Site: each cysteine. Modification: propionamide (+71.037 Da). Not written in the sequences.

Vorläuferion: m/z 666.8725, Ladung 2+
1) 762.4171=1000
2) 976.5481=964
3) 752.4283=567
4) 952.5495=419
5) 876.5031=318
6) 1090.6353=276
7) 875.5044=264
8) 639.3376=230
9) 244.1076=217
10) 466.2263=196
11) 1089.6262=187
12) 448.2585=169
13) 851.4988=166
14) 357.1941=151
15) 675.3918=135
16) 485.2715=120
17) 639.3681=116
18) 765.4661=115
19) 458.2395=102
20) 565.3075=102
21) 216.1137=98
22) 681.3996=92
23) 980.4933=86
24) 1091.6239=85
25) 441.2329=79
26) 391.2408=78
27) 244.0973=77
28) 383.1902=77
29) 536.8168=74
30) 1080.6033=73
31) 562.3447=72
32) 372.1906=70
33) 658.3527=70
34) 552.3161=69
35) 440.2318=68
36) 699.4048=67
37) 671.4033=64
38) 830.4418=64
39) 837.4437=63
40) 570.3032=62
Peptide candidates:
1. GWLTISNIGIMK: 99%
Modified residues: none
Elemental formula: C61H101N15O16S
Precursor mass error: +2.5 ppm
Bonds covered: 7 of 11
Source protein: Dynamin-3 (DNM3, Q9UQ16)
Residues: 530-541
Species: Homo sapiens
Annotated peaks:
1) 762.4171=1000 = y7
2) 976.5481=964 = y9
3) 752.4283=567 = unknown
4) 952.5495=419 = unknown
5) 876.5031=318 = unknown
6) 1090.6353=276 = unknown
7) 875.5044=264 = y8
8) 639.3376=230 = unknown
9) 244.1076=217 = b2
10) 466.2263=196 = unknown
11) 1089.6262=187 = y10
12) 448.2585=169 = y4
13) 851.4988=166 = unknown
14) 357.1941=151 = b3
15) 675.3918=135 = y6
16) 485.2715=120 = unknown
17) 639.3681=116 = unknown
18) 765.4661=115 = unknown
19) 458.2395=102 = b4
20) 565.3075=102 = unknown
21) 216.1137=98 = a2
22) 681.3996=92 = unknown
23) 980.4933=86 = unknown
24) 1091.6239=85 = unknown
25) 441.2329=79 = unknown
26) 391.2408=78 = y3
27) 244.0973=77 = unknown
28) 383.1902=77 = unknown
29) 536.8168=74 = y10-NH3(2+)
30) 1080.6033=73 = unknown
31) 562.3447=72 = unknown
32) 372.1906=70 = internal SNIG
33) 658.3527=70 = b6
34) 552.3161=69 = unknown
35) 440.2318=68 = b4-H2O
36) 699.4048=67 = unknown
37) 671.4033=64 = unknown
38) 830.4418=64 = unknown
39) 837.4437=63 = unknown
40) 570.3032=62 = unknown

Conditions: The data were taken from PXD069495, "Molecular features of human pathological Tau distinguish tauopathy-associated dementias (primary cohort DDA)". Source organism: Homo sapiens. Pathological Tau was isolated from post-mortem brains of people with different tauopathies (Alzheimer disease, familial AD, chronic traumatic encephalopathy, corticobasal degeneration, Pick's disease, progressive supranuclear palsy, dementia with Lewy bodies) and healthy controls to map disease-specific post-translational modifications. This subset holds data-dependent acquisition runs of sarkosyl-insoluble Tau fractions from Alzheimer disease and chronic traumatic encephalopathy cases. Sample details: material: cerebral cortex; clinical group: chronic traumatic encephalopathy; extract: sarkosyl-insoluble fraction. The peptides result from digestion with trypsin. For these measurements the instrument was timsTOF Pro.